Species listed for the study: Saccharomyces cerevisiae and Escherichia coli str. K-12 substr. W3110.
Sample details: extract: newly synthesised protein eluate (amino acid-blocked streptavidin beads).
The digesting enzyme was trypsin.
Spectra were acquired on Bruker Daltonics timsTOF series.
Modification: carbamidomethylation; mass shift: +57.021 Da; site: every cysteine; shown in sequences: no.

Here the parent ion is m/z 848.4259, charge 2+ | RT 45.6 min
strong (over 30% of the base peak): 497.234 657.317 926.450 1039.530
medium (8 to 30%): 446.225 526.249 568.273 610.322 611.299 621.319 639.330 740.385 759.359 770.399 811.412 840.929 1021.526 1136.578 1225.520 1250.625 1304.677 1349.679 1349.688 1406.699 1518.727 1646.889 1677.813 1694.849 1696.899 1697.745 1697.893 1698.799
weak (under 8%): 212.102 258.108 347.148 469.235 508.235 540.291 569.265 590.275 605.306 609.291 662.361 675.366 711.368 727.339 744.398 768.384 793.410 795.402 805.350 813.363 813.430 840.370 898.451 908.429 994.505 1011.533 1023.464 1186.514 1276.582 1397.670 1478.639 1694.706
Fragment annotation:
  446.23 y5
  657.32 y7
  770.40 y8
  526.25 b5
  639.33 b6
  740.39 b7
  811.41 b8
  926.45 b9
  1039.53 b10
  1136.58 b11
  1250.63 b12
  1349.69 b13
  1406.70 b14
  508.24 b5-H2O
  621.32 b6-H2O
  793.41 b8-H2O
  908.43 b9-H2O
  1021.53 b10-H2O
  1518.73 b15-NH3
  898.45 a9
  1011.53 a10
  212.10 int. PN
  258.11 int. GEA
  497.23 int. PNVGE
  568.27 int. PNVGEA
Possible identities:
- LGPEEITADIPNVGEAA: 99%
Calculated mass: 1694.8363 Da; Error: +0.6 ppm; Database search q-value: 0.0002; From protein: DNA-directed RNA polymerase subunit beta (rpoB, P0A8V4); Taxon: Escherichia coli; Precursor neutral mass: 1694.837 Da